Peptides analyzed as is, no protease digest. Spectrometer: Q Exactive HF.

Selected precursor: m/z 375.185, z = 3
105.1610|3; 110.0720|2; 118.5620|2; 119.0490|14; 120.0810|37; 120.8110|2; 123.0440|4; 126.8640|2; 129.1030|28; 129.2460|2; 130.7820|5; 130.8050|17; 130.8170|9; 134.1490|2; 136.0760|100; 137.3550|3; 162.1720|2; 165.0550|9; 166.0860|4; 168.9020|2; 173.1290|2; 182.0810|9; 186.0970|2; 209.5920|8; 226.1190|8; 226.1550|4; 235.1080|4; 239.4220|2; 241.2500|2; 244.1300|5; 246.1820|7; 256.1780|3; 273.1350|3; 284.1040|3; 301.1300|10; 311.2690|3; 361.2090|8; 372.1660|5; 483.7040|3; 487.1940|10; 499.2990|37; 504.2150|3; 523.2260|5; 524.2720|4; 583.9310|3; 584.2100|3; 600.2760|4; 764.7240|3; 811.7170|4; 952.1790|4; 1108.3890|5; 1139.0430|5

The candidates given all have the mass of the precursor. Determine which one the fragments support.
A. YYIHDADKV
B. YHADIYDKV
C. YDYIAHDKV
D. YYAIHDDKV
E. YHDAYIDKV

B, peptide YHADIYDKV. b and y ions matched: 2 for A, 7 for B, 2 for C, 2 for D and 4 for E.

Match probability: 99%
Annotated peaks: 110.0720 is immonium H; 136.0760 is immonium Y; 246.1820 is y(2); 273.1350 is a(2); 301.1300 is b(2); 361.2090 is y(3); 372.1660 is b(3); 487.1940 is b(4); 524.2720 is y(4); 600.2760 is b(5)